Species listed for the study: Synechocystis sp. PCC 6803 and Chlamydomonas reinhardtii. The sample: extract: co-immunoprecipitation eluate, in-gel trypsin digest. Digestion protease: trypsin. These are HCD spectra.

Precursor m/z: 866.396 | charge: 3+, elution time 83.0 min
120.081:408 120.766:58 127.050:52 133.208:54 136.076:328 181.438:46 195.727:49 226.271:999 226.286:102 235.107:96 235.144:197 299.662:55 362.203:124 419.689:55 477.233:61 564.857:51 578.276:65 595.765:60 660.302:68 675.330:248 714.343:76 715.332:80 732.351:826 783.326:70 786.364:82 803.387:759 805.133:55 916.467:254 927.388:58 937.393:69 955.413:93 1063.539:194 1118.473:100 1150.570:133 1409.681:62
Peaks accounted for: Imm-F (120.08) | Imm-Y (136.08) | internal-AY (235.11) | a2 (235.14) | y3 (362.20) | y4 (477.23) | y5 (578.28) | y6 (675.33) | y7-H2O (714.34) | y7 (732.35) | b6 (783.33) | y8-NH3 (786.36) | y8 (803.39) | y9 (916.47) | b8 (955.41) | y10 (1063.54) | b9 (1118.47) | y11 (1150.57)
Potential peptides: {"YVQDNYTAYAGNSSFLAGPTDNTK": "99%"}
Mods: none
Chemical formula: C114H165N29O41
Calculated monoisotopic mass: 2596.1718 Da
Cleavages seen: 12 of 23
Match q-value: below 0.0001
Precursor neutral mass: 2596.166 Da